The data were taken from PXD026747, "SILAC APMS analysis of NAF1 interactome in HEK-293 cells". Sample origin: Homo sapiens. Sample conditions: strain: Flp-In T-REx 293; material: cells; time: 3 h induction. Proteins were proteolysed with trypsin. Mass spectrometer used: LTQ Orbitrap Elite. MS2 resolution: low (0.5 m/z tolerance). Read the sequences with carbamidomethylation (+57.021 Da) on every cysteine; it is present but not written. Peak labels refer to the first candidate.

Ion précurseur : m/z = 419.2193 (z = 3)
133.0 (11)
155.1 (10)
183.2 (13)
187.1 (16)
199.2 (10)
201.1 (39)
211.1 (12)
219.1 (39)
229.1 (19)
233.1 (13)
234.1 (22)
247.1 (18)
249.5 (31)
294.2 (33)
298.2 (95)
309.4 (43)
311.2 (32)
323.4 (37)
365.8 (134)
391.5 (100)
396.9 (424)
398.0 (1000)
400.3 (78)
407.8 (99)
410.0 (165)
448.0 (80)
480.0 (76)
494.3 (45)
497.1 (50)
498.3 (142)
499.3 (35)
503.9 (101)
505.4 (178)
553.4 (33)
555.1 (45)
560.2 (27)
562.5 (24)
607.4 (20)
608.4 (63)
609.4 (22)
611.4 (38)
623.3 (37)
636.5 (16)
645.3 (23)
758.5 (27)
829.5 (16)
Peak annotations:
298.2: y2 +FK(+4.03)
611.4: y5 +IAE
505.4: y8^2 +NHF
555.1: y9^2 +V
645.3: b5
323.4: b5^2
829.5: b7 +IA
553.4: b9^2 +EF
219.1: a2
498.3: y4 or b4
Candidates, best first:
1. M(+15.99)VNHFIAEFK(+4.03) | 99%
Mods: oxidation on M1 and a SILAC label on K10
Precursor error: -0.6 ppm
Share of listed intensity explained: 18%
Backbone bonds with an ion: 6 of 9
Protein's organism: Homo sapiens
Observed mass: 1254.636 Da